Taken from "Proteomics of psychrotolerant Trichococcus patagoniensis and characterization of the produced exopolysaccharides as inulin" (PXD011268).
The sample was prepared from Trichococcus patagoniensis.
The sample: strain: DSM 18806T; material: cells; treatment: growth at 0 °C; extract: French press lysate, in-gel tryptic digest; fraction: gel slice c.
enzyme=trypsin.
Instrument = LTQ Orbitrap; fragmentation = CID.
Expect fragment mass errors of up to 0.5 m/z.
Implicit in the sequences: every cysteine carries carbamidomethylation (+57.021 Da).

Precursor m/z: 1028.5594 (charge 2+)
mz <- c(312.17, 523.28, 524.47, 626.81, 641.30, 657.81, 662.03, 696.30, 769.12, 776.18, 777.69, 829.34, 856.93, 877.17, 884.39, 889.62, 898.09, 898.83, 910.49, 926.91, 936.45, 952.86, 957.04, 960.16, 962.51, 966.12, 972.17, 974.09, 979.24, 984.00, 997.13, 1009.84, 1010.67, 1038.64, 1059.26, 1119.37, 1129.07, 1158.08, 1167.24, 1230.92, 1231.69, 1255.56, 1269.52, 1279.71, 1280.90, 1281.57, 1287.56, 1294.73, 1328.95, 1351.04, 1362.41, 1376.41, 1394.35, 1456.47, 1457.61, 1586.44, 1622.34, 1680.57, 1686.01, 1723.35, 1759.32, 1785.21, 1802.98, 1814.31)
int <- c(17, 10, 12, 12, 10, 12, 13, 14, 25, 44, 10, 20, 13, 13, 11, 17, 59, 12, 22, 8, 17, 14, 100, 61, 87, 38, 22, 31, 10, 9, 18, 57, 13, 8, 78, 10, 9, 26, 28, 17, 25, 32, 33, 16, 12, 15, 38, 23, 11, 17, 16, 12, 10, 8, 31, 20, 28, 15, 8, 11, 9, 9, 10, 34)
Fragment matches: 662.03 is y6 | 776.18 is y7 +N | 960.16 is y9 +AI | 1059.26 is y10 +V | 1287.56 is y12 +EV | 1457.61 is y14 +GI | 1586.44 is y15 +E | 769.12 is b7 | 898.09 is b8 +E | 997.13 is b9 +V | 1167.24 is b11 +VA | 1394.35 is b13 +IN | 898.83 is y17-H2O^2 | 979.24 is b9-H2O | 1376.41 is b13-H2O
Leading candidate: IQEVEGIEVVAINDLTDAK
Est. probability: 99%
Modifications: none
Theoretical neutral mass: 2055.0736 Da
Precursor error: +14.9 ppm
Explained intensity: 32%
Cleavages seen: 9 of 18
Protein's organism: Trichococcus patagoniensis
Precursor neutral mass: 2055.104 Da